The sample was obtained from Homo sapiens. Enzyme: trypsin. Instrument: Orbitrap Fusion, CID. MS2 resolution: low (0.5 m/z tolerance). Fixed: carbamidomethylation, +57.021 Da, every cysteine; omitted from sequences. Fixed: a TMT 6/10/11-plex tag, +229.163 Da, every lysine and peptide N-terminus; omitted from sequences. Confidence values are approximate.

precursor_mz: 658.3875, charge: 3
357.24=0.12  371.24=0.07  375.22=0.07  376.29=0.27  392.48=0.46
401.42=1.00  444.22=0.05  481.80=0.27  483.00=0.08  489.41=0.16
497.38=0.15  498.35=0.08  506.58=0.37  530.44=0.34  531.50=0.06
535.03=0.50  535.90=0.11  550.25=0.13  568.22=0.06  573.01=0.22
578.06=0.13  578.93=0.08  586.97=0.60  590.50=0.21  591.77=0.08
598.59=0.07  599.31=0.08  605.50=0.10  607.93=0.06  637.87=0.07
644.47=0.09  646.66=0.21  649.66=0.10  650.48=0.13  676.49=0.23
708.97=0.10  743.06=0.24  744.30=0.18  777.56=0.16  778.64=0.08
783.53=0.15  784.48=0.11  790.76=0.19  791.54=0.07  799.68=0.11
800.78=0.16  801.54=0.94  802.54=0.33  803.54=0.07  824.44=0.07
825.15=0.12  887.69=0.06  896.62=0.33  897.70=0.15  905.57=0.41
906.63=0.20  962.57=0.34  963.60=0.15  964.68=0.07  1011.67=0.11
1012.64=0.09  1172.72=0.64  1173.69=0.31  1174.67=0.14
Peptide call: DFIATQGPLPNTLK
Estimated confidence: confident
Competing matches: none
PTMs: only the fixed ones
Precursor mass error: +0.4 ppm
Intensity explained: 72%
Bond coverage: 10 of 13
Protein: Receptor-type tyrosine-protein phosphatase eta (PTPRJ, Q12913)
Position in protein: 1108-1121
Order not shown by the fragments: D1-I3, P10-N11
Assignments: 401.42 [y5^2+]; 801.54 [y5]; 1172.72 [b9]; 586.97 [b9^2+]; 535.03 [y8^2+]; 905.57 [b6]; 506.58 [y7^2+]; 962.57 [b7]; 530.44 [b8^2+]; 802.54 [y5 isotope]; 896.62 [y6-18]; 1173.69 [b9 isotope]; 481.80 [b7^2+]; 376.29 [y1]; 743.06 [b12^2+]; 676.49 [b4]; 590.50 [y3]; 906.63 [b6 isotope]; 777.56 [b5]; 489.41 [y2]; 783.53 [y5-18]; 897.70 [y6-18 isotope]; 963.60 [b7 isotope]; 497.38 [y7-18^2+]; 578.06 [b9-18^2+]; 1011.67 [y7]; 799.68 [b13^2+]; 605.50 [b3]; 649.66 [y10^2+]; 1012.64 [y7 isotope]; 778.64 [b5 isotope]; 887.69 [b6-18]